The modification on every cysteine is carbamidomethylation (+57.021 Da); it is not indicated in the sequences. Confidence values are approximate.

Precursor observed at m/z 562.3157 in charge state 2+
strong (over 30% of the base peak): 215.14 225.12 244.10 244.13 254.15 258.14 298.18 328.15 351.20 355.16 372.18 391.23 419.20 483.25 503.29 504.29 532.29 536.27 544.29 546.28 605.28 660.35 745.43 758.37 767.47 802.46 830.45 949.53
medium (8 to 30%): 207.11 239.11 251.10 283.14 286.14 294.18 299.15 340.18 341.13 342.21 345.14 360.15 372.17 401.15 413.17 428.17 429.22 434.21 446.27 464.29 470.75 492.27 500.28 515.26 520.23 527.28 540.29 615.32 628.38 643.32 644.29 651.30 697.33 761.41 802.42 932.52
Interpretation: RDFLQLGFK
Assignment confidence: almost certain, 98%
Other candidates: nothing close
Modified residues: none
Monoisotopic mass: 1122.6186 Da
Precursor mass error: -1.5 ppm
Intensity explained: 26%
Bonds covered: 5 of 8
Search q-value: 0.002
Order not fixed by the main ion series: R1-F3, F8-K9
Matched peaks: 294.18 y2, 351.20 y3, 419.20 b3, 464.29 y4, 504.29 a4, 515.26 b4-NH3, 532.29 b4, 643.32 b5-NH3, 660.35 b5, 802.46 a7, 830.45 b7, 949.53 y8-H2O

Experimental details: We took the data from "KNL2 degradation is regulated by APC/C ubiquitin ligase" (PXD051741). The sample under study is from Arabidopsis thaliana. Sample details: extract: IgG bead affinity purification, in-gel tryptic digest. Peptides were produced with trypsin as the protease. Measurements were performed with maXis as the instrument.